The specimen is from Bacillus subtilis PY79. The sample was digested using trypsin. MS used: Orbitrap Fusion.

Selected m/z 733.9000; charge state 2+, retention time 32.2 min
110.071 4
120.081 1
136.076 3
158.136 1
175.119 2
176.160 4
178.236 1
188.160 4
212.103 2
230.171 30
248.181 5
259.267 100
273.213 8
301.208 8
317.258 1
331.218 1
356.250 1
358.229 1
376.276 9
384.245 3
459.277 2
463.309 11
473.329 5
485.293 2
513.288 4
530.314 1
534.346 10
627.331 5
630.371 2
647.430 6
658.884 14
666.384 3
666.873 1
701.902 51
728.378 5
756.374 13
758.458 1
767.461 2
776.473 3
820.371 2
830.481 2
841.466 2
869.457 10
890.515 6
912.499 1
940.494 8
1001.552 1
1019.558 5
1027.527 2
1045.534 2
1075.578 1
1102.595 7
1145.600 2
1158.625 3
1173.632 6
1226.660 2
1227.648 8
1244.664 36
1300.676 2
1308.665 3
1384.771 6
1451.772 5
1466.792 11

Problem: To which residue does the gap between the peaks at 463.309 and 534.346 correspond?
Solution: Peak-to-peak difference 71.037; matches alanine (A), residue mass 71.037.

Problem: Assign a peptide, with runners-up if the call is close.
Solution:
1. (+229.16)-AM(+15.99)ENELASK(+229.16) 99%

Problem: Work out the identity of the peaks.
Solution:
- 230.171: cleaved tag
- 273.213: a1
- 301.208: b1
- 376.276: y1
- 384.245: b2-CH4SO
- 463.309: y2
- 513.288: b3-CH4SO
- 534.346: y3
- 627.331: b4-CH4SO
- 647.430: y4
- 701.902: precursor-CH4SO++
- 756.374: b5-CH4SO
- 758.458: y5-H2O
- 776.473: y5
- 820.371: b5
- 869.457: b6-CH4SO
- 890.515: y6
- 940.494: b7-CH4SO
- 1001.552: y7-H2O
- 1019.558: y7
- 1027.527: b8-CH4SO
- 1102.595: y8-CH4SO
- 1466.792: precursor

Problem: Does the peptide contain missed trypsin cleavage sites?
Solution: It has none.